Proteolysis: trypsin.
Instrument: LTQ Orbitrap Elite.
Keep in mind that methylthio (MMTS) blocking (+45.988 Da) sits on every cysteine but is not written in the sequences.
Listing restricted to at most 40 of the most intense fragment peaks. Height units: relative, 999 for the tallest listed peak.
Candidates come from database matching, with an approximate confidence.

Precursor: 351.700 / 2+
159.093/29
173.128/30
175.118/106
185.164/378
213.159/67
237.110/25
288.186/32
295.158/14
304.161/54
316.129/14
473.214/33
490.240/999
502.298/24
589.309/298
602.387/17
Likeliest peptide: LVGGSNR
How sure: strong, 90%
Modifications: none
Formula: C28H51N11O10
Monoisotopic mass: 701.3820 Da
Explained intensity: 91%
Bonds covered: 3 of 6
Precursor neutral mass: 701.385 Da
Order not fixed by the main ion series: G3-N6
Peak identities:
159.093/29 ?
173.128/30 ?
175.118/106 y1
185.164/378 a2
213.159/67 b2
237.110/25 y5-NH3++
288.186/32 ?
295.158/14 y6++
304.161/54 ?
316.129/14 GGSN internal
473.214/33 y5-NH3
490.240/999 y5
502.298/24 ?
589.309/298 y6
602.387/17 ?